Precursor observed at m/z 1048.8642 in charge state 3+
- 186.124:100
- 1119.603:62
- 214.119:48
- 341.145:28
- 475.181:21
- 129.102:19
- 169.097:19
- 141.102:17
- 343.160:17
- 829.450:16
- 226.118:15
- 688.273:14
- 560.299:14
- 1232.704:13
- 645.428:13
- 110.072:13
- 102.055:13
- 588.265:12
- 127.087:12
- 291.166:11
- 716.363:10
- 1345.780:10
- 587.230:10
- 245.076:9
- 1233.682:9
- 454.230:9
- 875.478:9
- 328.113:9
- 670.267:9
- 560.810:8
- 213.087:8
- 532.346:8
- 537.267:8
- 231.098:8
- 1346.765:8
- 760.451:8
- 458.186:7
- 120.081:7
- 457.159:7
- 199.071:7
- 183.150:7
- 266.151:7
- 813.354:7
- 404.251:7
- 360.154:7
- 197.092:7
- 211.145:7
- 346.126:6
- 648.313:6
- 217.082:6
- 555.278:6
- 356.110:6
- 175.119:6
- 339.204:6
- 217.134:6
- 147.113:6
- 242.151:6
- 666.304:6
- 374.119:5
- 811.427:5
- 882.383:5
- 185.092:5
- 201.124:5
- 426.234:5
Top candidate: NVEDETPQDLTEESLVLLPFDDLKISGK
Estimated probability: 0.99
Modified residues: none | Molecular formula: C138H222N32O51 | Calculated mass: 3143.5762 Da | Mass error: -1.7 ppm | Share of listed intensity explained: 76% | Bonds covered: 15 of 27 | Protein match: NF-kappa-B inhibitor epsilon (NFKBIE, O00221) | Protein positions: 467-494 | Protein's organism: Homo sapiens | Observed mass: 3143.571 Da
Peaks accounted for: 102.055 -> Imm-E, 120.081 -> Imm-F, 129.102 -> y1-H2O, 147.113 -> y1, 183.150 -> int(LP-CO), 186.124 -> a2, 197.092 -> b2-NH3, 199.071 -> int(ES-H2O), 201.124 -> int(SL), 211.145 -> int(LP), 213.087 -> int(ET-H2O), 214.119 -> b2, 217.082 -> int(ES), 226.118 -> int(PQ), 231.098 -> int(ET), 245.076 -> int(ED), 291.166 -> y3, 328.113 -> int(DET-H2O), 341.145 -> int(PQD), 343.160 -> b3, 346.126 -> int(DET), 356.110 -> int(EDE-H2O), 360.154 -> int(PFD), 374.119 -> int(EDE), 404.251 -> y4, 454.230 -> int(PQDL), 458.186 -> b4, 475.181 -> int(PFDD), 532.346 -> y5, 555.278 -> int(PQDLT), 560.299 -> y10²⁺, 587.230 -> b5, 588.265 -> int(PFDDL), 645.428 -> y6, 670.267 -> b6-H2O, 688.273 -> b6, 716.363 -> int(PFDDLK), 760.451 -> y7, 875.478 -> y8, 1119.603 -> y10, 1232.704 -> y11, 1345.780 -> y12

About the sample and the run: Taxonomy: Homo sapiens. Recorded for this sample: material: primary macrophages; treatment: uninfected; time: 6 h; extract: phosphopeptide enrichment (iron affinity); method: Q Exactive positive DDA top10 HCD, 110 min gradient. Protein cleavage by trypsin. Fragmentation technique: HCD.